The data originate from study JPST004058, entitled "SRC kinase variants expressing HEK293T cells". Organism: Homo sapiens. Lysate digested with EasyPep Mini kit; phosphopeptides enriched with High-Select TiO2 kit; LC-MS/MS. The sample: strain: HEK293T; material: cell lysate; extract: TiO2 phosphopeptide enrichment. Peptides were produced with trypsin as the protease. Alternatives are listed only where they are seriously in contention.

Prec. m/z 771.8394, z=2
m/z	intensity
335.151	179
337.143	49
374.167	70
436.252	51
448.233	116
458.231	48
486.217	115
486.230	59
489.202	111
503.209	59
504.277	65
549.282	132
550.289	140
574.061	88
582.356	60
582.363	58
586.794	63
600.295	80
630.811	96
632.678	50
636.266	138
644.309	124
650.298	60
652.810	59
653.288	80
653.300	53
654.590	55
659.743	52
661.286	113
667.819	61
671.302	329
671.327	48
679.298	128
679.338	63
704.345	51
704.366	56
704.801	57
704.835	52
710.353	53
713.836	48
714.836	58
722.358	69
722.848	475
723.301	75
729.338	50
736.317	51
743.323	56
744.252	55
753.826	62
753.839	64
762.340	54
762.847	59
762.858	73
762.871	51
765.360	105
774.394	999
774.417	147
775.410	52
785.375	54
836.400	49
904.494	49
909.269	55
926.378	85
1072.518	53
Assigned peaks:
335.151 y2
374.167 b4
448.233 y3
489.202 b5
549.282 y4
586.794 y10-H3PO4++
671.302 b7-H3PO4
679.298 y11++
722.848 precursor-H3PO4++
743.323 y12++
774.394 y6
Candidate peptides:
#1 GQSTDS(ph)LPQTIC(cam)R (prob. 80%)
#2 GQST(ph)DSLPQTIC(cam)R (prob. 15%)
Precursor neutral mass: 1541.664 Da